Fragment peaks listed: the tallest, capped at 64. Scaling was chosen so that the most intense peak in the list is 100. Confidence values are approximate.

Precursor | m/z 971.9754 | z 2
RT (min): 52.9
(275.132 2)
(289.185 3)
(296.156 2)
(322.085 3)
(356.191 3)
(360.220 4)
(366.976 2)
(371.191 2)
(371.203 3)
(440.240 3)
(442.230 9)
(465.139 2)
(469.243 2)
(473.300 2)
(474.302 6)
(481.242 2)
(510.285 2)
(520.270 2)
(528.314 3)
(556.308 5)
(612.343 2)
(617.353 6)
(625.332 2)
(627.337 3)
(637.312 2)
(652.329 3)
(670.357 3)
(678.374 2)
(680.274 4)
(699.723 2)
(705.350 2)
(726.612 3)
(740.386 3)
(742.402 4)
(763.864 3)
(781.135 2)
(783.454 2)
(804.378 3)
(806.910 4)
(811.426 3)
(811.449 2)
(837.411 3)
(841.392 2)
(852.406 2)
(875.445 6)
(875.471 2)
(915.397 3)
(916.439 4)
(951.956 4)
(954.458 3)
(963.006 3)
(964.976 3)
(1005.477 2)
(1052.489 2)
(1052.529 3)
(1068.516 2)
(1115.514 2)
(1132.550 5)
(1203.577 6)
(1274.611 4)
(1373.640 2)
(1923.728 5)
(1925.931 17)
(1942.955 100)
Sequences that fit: {"LQEALNAAQEEEGSLAAAK": 0.90}
Mods: none | Elemental formula: C81H135N23O32 | Calculated monoisotopic mass: 1941.9643 Da | Intensity explained: 52% | Protein match: Cingulin (CGN, F1MYN2) | Position in protein: 783-801
Annotation: 289.185 y3 | 360.220 y4 | 371.191 b3 | 442.230 b4 | 473.300 y5 | 617.353 y7 | 652.329 b6-NH3 | 740.386 b7 | 811.426 b8 | 875.445 y9 | 1068.516 b10 | 1115.514 y11-NH3 | 1132.550 y11 | 1203.577 y12 | 1274.611 y13 | 1942.955 prec

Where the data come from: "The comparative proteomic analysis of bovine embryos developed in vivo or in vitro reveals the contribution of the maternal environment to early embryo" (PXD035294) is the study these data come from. Organism(s): Bos taurus. Sample conditions: material: pool of 4 embryos; time: 4-6 cell stage. Proteins were digested with trypsin. The mass spectrometer was timsTOF.